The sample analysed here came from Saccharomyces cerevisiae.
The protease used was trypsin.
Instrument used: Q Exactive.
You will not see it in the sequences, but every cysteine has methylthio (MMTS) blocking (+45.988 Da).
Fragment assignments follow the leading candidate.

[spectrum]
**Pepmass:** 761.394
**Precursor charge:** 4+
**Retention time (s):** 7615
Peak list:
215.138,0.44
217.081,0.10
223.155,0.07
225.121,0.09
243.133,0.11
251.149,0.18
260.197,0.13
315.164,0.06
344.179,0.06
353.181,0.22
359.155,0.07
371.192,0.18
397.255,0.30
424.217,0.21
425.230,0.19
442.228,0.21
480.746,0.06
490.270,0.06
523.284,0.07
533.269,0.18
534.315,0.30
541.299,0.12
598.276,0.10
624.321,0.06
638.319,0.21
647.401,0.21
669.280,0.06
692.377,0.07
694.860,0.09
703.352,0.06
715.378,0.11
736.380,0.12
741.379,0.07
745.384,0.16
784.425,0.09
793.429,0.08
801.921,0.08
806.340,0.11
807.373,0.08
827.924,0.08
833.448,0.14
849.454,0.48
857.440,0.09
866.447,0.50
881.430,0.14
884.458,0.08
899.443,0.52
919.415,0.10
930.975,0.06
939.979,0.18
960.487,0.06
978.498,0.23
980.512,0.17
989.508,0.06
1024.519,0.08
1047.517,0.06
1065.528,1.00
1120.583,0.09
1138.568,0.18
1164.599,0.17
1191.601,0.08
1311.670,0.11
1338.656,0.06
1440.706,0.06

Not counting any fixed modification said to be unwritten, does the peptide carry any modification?
No modifications to list.

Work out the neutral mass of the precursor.
The calculation (m/z − 1.00728) × 4 returns 3041.547 Da.

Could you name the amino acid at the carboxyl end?
That is lysine (K).

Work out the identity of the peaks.
a2: 215.138
int SE: 217.081
int HI-28: 223.155
b2-18: 225.121
b2: 243.133
int HI: 251.149
y2: 260.197
int TLE: 344.179
b3-18: 353.181
int KDD: 359.155
b3: 371.192
y3: 397.255
b4-18: 424.217
y7^2+: 425.230
b4: 442.228
y8-18^2+: 480.746
b5-18: 523.284
y9^2+: 533.269
y4: 534.315
b5: 541.299
b12^2+: 638.319
y5: 647.401
b13^2+: 694.860
y19^3+: 715.378
b14-18^2+: 736.380
b14^2+: 745.384
b7: 784.425
b15^2+: 801.921
y14^2+: 827.924
y7: 849.454
b16-18^2+: 857.440
b16^2+: 866.447
b8-18: 881.430
y15^2+: 884.458
b8: 899.443
b17-18^2+: 930.975
b17^2+: 939.979
y8-18: 960.487
y8: 978.498
b18-18^2+: 980.512
b18^2+: 989.508
b19-17^2+: 1024.519
y9-18: 1047.517
y9: 1065.528
b11: 1138.568
y10: 1164.599
y11: 1311.670
y12: 1440.706

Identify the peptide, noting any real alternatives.
EIQAVKDDPAAHITLEFVSESDIHHLK
Probability correct: 99%
Alternatives: n/a